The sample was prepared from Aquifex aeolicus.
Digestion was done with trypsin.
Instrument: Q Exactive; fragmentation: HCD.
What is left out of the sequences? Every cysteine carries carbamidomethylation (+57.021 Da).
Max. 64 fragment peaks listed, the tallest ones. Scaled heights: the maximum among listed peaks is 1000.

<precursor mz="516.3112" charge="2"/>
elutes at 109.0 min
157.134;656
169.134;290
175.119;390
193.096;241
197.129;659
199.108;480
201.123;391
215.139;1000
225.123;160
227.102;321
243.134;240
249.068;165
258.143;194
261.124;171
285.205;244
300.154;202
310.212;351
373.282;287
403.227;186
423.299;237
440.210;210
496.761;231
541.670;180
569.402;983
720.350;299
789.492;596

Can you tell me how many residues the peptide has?
Its length is 9 residues.

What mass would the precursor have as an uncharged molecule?
1030.608 Da, i.e. (m/z − 1.00728) × 2.

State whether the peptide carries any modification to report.
No.

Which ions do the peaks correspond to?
[(373.28, "y3 +LLK"), (569.40, "y5 +PV"), (285.21, "y5^2"), (789.49, "y7 +GY"), (243.13, "b2 +EI"), (300.15, "b3 +G"), (225.12, "b2-H2O"), (215.14, "a2"), (310.21, "int(PVL)"), (423.30, "int(PVLL)")]

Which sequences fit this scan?
EIGYPVLLK
Reliability: probable, 85%
Runners-up: EIGYPVILK [unlikely, 10%]

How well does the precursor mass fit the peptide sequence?
theoretical_mz=516.3104; error=+1.5 ppm.

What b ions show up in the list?
b2 and b3.

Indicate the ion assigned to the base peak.
That's a2 at m/z 215.139, in other words the first 2 residues (EI), charge 1+, minus CO.

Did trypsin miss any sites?
The peptide contains none.